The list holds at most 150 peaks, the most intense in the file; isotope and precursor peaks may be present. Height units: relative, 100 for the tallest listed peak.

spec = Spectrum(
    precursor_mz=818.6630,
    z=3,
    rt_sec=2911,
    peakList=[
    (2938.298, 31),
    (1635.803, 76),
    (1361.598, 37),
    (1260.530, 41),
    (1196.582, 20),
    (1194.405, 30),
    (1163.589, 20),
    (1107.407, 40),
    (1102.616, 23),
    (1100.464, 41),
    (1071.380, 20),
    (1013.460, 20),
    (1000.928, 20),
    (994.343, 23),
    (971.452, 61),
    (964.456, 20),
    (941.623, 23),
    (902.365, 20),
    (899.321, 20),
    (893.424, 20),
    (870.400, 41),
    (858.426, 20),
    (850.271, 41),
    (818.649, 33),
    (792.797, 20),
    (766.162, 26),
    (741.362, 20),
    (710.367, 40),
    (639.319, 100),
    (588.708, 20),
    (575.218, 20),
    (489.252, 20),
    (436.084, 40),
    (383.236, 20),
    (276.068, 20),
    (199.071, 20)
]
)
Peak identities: y_5+ = 639.319 | y_8+ = 971.452 | b_7+ = 850.271 | y_9+ = 1100.464 | y_7+ = 870.400 | y_10+ = 1260.530 | y_6+ = 710.367 | b_10+ = 1107.407 | b_9+ = 994.343 | b_2+ = 276.068 | y_18-H2O++ = 1000.928
Candidates, best first:
#1 C[Carbamidomethyl]DC[Carbamidomethyl]PPGYSGLSC[Carbamidomethyl]ETC[Carbamidomethyl]APGFYR: confident
Formula: C102H148N28O35S4
Calculated monoisotopic mass: 2452.9545 Da
Matched intensity: 42%
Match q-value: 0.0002
Species: Mus musculus
Neutral mass: 2452.967 Da
Order not fixed by the main ion series: C1-D2, C3-Y7, S8-G9, P17-R21

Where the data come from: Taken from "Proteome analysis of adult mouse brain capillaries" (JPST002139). The biological material was derived from Mus musculus. Sample details: time: adult. The protease here was trypsin. The experiment used TripleTOF 5600 as its mass spectrometer.